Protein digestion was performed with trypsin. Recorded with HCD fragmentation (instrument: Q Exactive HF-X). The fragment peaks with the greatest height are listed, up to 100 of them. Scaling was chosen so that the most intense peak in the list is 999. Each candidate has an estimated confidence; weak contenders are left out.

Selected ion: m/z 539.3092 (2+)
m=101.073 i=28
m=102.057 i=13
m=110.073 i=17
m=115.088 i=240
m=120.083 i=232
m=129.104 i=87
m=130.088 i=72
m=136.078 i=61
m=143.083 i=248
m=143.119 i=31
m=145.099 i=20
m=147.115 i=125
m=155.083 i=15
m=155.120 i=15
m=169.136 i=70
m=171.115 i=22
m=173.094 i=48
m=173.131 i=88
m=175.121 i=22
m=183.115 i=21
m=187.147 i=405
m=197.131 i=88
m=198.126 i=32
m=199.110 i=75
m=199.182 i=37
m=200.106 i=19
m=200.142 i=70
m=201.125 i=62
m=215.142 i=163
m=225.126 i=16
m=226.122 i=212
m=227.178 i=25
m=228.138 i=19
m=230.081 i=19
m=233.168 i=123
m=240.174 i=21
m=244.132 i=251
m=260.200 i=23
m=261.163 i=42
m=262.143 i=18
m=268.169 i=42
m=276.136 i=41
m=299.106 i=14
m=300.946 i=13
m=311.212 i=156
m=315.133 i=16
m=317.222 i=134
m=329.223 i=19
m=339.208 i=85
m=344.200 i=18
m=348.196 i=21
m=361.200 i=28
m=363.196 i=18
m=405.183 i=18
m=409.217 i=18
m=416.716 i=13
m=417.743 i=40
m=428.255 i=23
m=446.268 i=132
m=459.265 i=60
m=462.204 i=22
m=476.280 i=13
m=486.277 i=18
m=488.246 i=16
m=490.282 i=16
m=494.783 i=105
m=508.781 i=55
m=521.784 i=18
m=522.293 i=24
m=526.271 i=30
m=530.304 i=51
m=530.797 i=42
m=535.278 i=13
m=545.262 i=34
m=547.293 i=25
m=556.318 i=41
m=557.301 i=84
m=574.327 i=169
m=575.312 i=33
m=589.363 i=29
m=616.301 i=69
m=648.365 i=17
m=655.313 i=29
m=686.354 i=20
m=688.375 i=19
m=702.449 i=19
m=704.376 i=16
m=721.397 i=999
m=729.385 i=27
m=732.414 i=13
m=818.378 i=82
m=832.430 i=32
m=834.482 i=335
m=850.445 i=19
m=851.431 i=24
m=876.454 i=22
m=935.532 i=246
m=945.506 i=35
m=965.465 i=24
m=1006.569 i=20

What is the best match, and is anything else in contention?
{"AATLFQEGLK": "99%"}

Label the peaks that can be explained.
721.397 = y6, 187.147 = int(TL-CO), 834.482 = y7, 244.132 = b3, 143.083 = b2, 935.532 = y8, 115.088 = a2, 120.083 = imm. F, 226.122 = b3-H2O, 574.327 = y5, 215.142 = int(TL), 317.222 = y3, 446.268 = y4, 147.115 = y1, 233.168 = int(LF-CO), 494.783 = y9-H2O²⁺, 197.131 = int(TL-H2O), 129.104 = y1-H2O, 339.208 = b4-H2O, 557.301 = y5-NH3, 130.088 = y1-NH3, 459.265 = y8-H2O²⁺, 530.304 = p-H2O²⁺, 173.094 = int(AT), 530.797 = p-NH3²⁺, 261.163 = int(LF), 276.136 = int(FQ), 556.318 = y5-H2O, 417.743 = y7²⁺, 143.119 = int(GL-CO), 361.200 = y6²⁺, 101.073 = imm. Q, 260.200 = y2, 428.255 = y4-H2O, 462.204 = int(FQEG), 171.115 = int(GL), 145.099 = int(AT-CO), 1006.569 = y9, 486.277 = b5-H2O, 405.183 = int(FQE), 315.133 = int(QEG), 704.376 = y6-NH3, 155.083 = int(AT-H2O), 102.057 = imm. E